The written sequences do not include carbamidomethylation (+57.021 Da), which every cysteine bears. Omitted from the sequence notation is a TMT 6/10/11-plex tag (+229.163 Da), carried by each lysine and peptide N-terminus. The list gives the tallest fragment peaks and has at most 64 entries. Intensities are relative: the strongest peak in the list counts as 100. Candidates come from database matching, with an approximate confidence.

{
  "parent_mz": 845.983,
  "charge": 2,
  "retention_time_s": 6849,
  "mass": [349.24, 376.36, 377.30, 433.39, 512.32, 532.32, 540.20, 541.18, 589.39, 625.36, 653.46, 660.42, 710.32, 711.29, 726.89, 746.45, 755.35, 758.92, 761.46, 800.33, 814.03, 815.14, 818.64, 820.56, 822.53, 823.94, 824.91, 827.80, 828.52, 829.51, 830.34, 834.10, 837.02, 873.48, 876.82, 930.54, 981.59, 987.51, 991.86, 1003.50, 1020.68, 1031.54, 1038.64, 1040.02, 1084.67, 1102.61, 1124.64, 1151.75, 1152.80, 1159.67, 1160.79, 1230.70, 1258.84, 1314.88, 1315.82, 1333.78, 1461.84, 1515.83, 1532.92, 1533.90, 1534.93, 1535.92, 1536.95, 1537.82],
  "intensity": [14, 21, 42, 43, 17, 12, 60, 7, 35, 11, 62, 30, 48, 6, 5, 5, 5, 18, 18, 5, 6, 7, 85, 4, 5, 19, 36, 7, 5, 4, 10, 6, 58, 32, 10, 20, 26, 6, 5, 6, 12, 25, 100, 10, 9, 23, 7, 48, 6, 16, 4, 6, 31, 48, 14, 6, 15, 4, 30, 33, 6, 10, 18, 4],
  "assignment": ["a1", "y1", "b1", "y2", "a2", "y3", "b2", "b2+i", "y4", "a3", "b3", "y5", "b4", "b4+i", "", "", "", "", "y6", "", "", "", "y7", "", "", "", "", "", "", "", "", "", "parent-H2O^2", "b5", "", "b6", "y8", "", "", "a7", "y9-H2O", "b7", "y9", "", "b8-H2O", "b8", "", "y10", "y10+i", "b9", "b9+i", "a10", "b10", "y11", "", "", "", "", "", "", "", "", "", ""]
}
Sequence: FYLGYGTAGVGK
Estimated confidence: confident, 99%
Modifications: only the fixed ones
Molecular formula: C75[13C]8H125N15[15N]2O20
Calculated mass: 1689.9496 Da
Explained intensity: 75%
Bonds covered: 11 of 11
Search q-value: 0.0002
Protein match: TM2 domain-containing protein (PAPYR_13534, A0ABQ8UPD3)
Protein's organism: Paratrimastix pyriformis
Observed mass: 1689.951 Da

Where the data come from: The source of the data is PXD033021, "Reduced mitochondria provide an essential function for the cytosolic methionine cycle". Source organism: Paratrimastix pyriformis. Conditions of this sample: material: cells; tmt channels: differential centrifugation subcellular fractions (LOPIT). The enzyme used for digestion was trypsin. Acquisition: CID on Orbitrap Fusion. Fragment m/z values are accurate only to about 0.5.